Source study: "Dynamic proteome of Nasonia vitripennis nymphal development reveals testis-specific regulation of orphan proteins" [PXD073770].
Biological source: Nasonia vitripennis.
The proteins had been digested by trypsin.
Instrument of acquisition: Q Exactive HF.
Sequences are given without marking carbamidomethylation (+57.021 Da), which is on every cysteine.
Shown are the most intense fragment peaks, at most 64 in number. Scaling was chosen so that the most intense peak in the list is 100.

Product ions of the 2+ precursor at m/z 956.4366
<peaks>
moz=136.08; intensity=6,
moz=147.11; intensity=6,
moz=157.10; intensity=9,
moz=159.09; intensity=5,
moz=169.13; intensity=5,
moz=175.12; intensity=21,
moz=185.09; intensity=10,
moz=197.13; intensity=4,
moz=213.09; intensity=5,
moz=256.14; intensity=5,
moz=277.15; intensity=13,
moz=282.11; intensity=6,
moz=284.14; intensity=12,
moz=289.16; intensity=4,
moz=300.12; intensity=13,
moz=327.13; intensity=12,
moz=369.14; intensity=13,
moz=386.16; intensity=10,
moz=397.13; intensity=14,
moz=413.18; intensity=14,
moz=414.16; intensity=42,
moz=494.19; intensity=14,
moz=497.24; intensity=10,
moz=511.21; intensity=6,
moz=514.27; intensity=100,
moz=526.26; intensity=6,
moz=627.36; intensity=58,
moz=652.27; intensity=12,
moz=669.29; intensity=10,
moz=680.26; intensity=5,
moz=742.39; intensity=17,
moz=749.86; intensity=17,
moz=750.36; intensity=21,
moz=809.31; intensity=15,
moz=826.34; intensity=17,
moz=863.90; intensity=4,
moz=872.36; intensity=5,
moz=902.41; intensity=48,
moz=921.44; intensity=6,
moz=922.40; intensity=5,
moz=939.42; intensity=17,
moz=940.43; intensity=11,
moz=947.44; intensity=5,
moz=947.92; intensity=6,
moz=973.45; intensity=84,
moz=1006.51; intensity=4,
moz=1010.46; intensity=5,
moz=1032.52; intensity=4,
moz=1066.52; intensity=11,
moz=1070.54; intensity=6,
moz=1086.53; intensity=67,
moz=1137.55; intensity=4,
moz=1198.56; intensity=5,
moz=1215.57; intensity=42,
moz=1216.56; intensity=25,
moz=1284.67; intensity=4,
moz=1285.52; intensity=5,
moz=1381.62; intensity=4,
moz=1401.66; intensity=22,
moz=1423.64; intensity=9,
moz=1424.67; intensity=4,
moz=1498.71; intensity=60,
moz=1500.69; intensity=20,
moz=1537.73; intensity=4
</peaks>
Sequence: SPDNPWELACDLPQNR
Match confidence: 0.99
Calculated monoisotopic mass: 1910.8581 Da; Backbone bonds with an ion: 13 of 15
Ion assignments: y1 at 175.12 | y2 at 289.16 | y4 at 514.27 | y5 at 627.36 | y6 at 742.39 | y7 at 902.41 | y8 at 973.45 | y9 at 1086.53 | y10 at 1215.57 | y11 at 1401.66 | y12 at 1498.71 | y12++ at 749.86 | b2 at 185.09 | b3 at 300.12 | b4 at 414.16 | b5 at 511.21 | b7 at 826.34 | b8 at 939.42 | b9 at 1010.46 | b11 at 1285.52 | y4-NH3 at 497.24 | y10-NH3 at 1198.56 | b3-H2O at 282.11 | b4-NH3 at 397.13 | b5-NH3 at 494.19 | b6-NH3 at 680.26 | b7-NH3 at 809.31 | b8-NH3 at 922.40 | a2 at 157.10 | parent-NH3++ at 947.92 | PD internal at 213.09 | PW-CO internal at 256.14 | PW internal at 284.14 | PDN internal at 327.13 | PWE internal at 413.18 | PWEL internal at 526.26 | imm(W) at 159.09 | y12++ isotope at 750.36